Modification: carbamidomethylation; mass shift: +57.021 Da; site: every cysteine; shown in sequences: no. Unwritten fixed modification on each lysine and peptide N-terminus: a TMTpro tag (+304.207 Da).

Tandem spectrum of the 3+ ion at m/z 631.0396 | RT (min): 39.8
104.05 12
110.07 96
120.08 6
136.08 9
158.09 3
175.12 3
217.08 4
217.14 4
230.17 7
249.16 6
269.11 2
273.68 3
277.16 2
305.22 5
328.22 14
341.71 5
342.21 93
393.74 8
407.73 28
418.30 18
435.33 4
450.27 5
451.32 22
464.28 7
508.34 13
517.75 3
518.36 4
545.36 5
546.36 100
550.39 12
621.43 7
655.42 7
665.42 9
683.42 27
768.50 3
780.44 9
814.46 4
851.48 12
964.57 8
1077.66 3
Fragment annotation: y1+ at 451.32 | y2+ at 550.39 | y3+ at 665.42 | y4+ at 780.44 | y5+ at 851.48 | y6+ at 964.57 | y7+ at 1077.66 | b1+ at 418.30 | b2+ at 546.36 | b3+ at 683.42 | b3++ at 342.21 | b4+ at 814.46 | b4++ at 407.73 | b5++ at 464.28 | a2+ at 518.36 | a3+ at 655.42 | int HM at 269.11 | immonium M at 104.05 | immonium H at 110.07 | cleaved tag at 305.22
First choice: LQHMILADDVK [99%]
Theoretical neutral mass: 1890.0894 Da
Cleavages seen: 10 of 10
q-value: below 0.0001
From protein: N-acylneuraminate-9-phosphatase (Nanp, Q9CPT3)
Protein positions: 105-115
Residues whose order the peaks leave open: none

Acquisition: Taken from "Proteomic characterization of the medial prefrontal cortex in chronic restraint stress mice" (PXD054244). The sample material stems from Mus musculus. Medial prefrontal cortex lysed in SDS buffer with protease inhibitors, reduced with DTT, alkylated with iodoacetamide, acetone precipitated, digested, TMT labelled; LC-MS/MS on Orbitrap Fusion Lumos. The sample: material: medial prefrontal cortex. The digest was prepared with trypsin. Spectra were acquired on Orbitrap Fusion Lumos.